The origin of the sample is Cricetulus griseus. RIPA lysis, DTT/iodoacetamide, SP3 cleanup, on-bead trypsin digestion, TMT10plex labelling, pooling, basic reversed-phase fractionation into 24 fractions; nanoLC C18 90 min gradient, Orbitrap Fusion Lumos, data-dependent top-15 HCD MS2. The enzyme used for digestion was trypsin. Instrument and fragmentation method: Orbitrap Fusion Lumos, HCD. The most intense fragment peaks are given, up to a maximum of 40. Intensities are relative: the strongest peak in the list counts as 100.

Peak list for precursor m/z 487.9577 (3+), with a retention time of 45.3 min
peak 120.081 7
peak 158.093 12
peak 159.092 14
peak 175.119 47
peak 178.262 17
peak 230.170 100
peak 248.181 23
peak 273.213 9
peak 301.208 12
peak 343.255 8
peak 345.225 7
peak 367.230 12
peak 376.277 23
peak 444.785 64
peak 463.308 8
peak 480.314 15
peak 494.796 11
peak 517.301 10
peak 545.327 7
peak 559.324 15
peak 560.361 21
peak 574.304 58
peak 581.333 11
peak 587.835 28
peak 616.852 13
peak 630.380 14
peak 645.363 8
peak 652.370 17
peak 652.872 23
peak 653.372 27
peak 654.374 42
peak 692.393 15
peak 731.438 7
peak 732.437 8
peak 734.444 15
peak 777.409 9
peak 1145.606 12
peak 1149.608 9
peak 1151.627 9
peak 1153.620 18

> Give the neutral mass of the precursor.
Subtract 1.00728 from the m/z and multiply the result by 3: 1460.851 Da.

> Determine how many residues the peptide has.
Residues: 9.

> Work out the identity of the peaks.
158.093 = y1-17, 159.092 = imm W, 175.119 = y1, 230.170 = cleaved tag, 273.213 = a1, 301.208 = b1, 345.225 = y3, 444.785 = y5^2, 559.324 = b6^2, 574.304 = b4, 581.333 = y8^2, 587.835 = b7^2, 731.438 = precursor^2

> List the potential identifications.
#1 [+229.1629]-ATGDWK[+229.1629]GLR [99%]

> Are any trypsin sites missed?
The number of missed sites is 1: after K6.

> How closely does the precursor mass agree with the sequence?
Since the calculated m/z is 487.9575, the error works out to +0.5 ppm.

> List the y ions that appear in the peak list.
y1, y3, y5 and y8.